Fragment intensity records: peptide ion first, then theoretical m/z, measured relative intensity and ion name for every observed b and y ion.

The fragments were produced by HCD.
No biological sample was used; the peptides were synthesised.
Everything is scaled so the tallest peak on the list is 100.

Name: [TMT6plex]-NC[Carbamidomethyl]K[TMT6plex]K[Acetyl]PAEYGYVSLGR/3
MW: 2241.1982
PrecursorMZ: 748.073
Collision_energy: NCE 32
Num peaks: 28
175.119 25 y1
232.140 6 y2
344.213 11 b1
345.224 3 y3
431.254 17 b3^2
432.257 12 y4
504.244 4 b2
516.307 100 b4^2
531.325 8 y5
564.834 6 b5^2
600.352 29 b6^2
664.873 60 b7^2
694.388 4 y6
746.405 21 b8^2
751.410 26 y7
774.916 35 b9^2
856.448 31 b10^2
861.502 4 b3
869.988 4 y13^2
905.982 16 b11^2
914.473 30 y8
949.498 13 b12^2
950.003 20 y14^2
1031.607 10 b4
1034.551 17 b14^2
1114.553 7 y10
1211.605 56 y11
1381.711 5 y12

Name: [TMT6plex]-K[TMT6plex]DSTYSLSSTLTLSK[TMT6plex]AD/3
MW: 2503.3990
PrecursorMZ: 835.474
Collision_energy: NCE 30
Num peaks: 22
351.731 31 b2^2
445.771 9 b4^2
527.303 15 b5^2
562.340 23 y3
570.819 52 b6^2
627.361 61 b7^2
649.372 70 y4
670.877 47 b8^2
714.393 35 b9^2
762.456 42 y5
764.917 57 b10^2
807.943 14 y13^2
821.459 48 b11^2
863.504 100 y6
871.982 47 b12^2
928.524 15 b13^2
972.041 7 b14^2
976.588 28 y7
1077.635 14 y8
1164.667 17 y9
1251.699 19 y10
1253.714 6 b7

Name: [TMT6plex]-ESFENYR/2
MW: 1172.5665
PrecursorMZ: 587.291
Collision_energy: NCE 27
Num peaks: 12
175.119 97 y1
338.182 17 y2
359.213 69 b1
446.245 23 b2
452.225 97 y3
581.268 6 y4
593.313 43 b3
722.356 100 b4
728.336 11 y5
815.368 41 y6
836.399 70 b5
999.462 33 b6

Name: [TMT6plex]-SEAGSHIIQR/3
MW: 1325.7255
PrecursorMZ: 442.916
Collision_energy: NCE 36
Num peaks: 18
175.119 58 y1
303.178 15 y2
317.202 11 b1
333.706 10 y5^2
399.701 19 b6^2
416.262 79 y3
441.251 4 y8^2
446.245 40 b2
456.243 4 b7^2
512.785 2 b8^2
517.282 27 b3
529.346 98 y4
574.303 65 b4
661.335 100 b5
666.405 11 y5
798.394 10 b6
810.458 10 y7
881.495 4 y8

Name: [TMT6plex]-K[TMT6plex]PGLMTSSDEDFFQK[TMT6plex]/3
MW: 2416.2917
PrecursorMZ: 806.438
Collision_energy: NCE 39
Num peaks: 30
294.218 30 b1^2
326.205 2 y3^2
342.744 2 b2^2
371.255 34 b3^2
376.276 100 y1
427.797 68 b4^2
493.317 61 b5^2
504.334 72 y2
543.841 34 b6^2
587.428 81 b1
630.873 7 b8^2
651.403 51 y3
688.386 46 b9^2
741.502 5 b3
752.908 9 b10^2
798.471 33 y4
810.421 61 b11^2
854.586 8 b4
883.955 6 b12^2
913.498 12 y5
915.943 1 y14^2
985.627 5 b5
1042.541 9 y6
1086.675 3 b6
1157.568 5 y7
1244.600 4 y8
1331.632 4 y9
1375.766 2 b9
1432.679 4 y10
1619.835 1 b11

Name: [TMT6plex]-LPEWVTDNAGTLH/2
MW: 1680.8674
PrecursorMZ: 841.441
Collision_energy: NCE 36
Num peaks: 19
156.077 100 y1
269.161 20 y2
343.254 48 b1
370.208 4 y3
427.230 6 y4
440.307 2 b2
498.267 3 y5
569.350 14 b3
612.310 3 y6
755.429 14 b4
828.385 2 y8
854.497 12 b5
955.545 3 b6
1070.572 7 b7
1184.615 4 b8
1255.652 2 b9
1312.673 2 b10
1339.628 2 y12
1413.721 2 b11

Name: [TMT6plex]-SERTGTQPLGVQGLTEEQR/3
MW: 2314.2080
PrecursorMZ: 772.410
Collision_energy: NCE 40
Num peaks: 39
175.119 68 y1
301.677 9 b3^2
303.178 83 y2
317.202 10 b1
352.200 3 b4^2
380.711 3 b5^2
431.235 16 b6^2
432.220 32 y3
446.245 11 b2
495.264 65 b7^2
543.791 54 b8^2
561.263 12 y4
600.333 36 b9^2
602.346 7 b3
628.843 100 b10^2
662.310 29 y5
663.854 4 y12^2
678.378 36 b11^2
742.407 40 b12^2
760.415 3 b5
770.918 49 b13^2
775.394 14 y6
827.460 38 b14^2
832.416 78 y7
861.463 19 b6
877.984 10 b15^2
935.492 7 y17^2
960.474 53 y8
989.521 32 b7
1007.026 5 b17^2
1059.543 24 y9
1071.055 12 b18^2
1116.564 97 y10
1199.658 8 b9
1229.648 25 y11
1256.680 17 b10
1326.701 56 y12
1355.748 6 b11
1612.829 4 y15